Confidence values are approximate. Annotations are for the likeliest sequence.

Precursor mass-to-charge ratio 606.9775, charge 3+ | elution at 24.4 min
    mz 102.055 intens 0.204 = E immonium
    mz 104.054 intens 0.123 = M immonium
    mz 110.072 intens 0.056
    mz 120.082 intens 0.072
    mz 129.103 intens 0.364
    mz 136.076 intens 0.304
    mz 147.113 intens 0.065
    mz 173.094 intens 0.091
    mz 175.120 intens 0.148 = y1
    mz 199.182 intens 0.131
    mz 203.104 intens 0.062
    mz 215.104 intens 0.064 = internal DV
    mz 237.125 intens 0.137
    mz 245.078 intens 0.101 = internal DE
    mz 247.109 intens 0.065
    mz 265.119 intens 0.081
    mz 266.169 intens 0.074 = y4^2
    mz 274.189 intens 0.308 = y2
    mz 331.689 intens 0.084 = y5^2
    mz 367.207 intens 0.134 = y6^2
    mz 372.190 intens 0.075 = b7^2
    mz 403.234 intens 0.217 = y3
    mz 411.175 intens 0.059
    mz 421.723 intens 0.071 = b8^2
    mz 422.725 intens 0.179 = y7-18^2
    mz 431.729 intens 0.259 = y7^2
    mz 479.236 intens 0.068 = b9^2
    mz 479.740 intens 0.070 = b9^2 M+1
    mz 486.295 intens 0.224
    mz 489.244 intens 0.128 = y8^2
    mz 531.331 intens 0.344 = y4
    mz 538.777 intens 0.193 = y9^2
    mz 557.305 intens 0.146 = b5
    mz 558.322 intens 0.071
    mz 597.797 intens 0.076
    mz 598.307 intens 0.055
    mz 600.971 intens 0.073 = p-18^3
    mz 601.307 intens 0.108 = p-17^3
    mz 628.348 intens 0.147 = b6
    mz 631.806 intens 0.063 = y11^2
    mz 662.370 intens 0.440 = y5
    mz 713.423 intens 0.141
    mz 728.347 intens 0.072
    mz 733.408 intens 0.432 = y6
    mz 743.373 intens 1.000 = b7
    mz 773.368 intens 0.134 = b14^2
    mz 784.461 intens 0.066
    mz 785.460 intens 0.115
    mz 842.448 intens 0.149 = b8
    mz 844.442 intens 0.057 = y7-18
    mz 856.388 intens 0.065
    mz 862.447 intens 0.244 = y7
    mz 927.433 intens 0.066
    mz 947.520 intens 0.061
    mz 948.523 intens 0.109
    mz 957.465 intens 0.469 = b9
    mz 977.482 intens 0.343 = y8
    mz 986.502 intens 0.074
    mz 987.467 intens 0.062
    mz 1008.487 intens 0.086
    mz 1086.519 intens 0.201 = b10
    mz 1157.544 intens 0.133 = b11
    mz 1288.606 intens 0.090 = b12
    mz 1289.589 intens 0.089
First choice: GRLTEADVDEAMKEVR
Probability correct: 99%
PTMs: none | Formula: C74H127N23O28S | Matched intensity: 71% | Backbone bonds with an ion: 11 of 15 | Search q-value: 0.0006 | Observed mass: 1817.911 Da | Stretches of unproven order: G1-E5

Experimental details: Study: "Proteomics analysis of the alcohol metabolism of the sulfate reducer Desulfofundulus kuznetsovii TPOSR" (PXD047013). Sampled organism(s): Desulfofundulus sp. TPOSR. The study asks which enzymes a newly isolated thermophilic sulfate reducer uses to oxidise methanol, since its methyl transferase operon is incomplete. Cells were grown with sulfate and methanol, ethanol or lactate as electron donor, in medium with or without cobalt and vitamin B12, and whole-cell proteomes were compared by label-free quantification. Recorded for this sample: strain: TPOSR (DSM 110707); genome: GCF_011393055.1; material: cells; treatment: methanol (20 mM) as electron donor; time: mid-exponential phase. Proteins were digested with trypsin. How were the spectra acquired? On Orbitrap Exploris 480, using HCD.